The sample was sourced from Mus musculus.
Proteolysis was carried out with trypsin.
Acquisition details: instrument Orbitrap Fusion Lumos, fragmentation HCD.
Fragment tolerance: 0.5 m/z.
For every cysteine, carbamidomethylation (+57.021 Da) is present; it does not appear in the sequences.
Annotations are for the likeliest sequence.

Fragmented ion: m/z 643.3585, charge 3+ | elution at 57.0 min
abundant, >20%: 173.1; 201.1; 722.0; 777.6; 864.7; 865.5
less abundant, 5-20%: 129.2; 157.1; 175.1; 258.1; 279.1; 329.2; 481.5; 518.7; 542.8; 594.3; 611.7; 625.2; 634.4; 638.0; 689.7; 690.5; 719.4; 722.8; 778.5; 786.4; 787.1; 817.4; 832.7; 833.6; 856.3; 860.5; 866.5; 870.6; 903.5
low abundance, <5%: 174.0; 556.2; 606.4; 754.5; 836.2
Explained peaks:
  864.7 y(17)²⁺
  722.0 y(14)²⁺
  173.1 a(2)
  777.6 y(15)-H2O²⁺
  201.1 b(2)
  786.4 y(15)²⁺
  690.5 b(15)²⁺
  258.1 b(3)
  638.0 y(12)²⁺
  329.2 a(4)
  903.5 y(8)
  175.1 y(1)
  157.1 y(1)-H2O
  836.2 y(16)²⁺
ID: TVGVEPAADGKGVVVVM(+15.99)KR
Assignment confidence: 90%
PTMs: oxidation on M17; Formula: C83H146N24O26S; Intensity explained: 58%; Bond coverage: 8 of 18; Protein: Large ribosomal subunit protein eL28 (Rpl28, P41105); Position in protein: 48-66; Observed mass: 1927.054 Da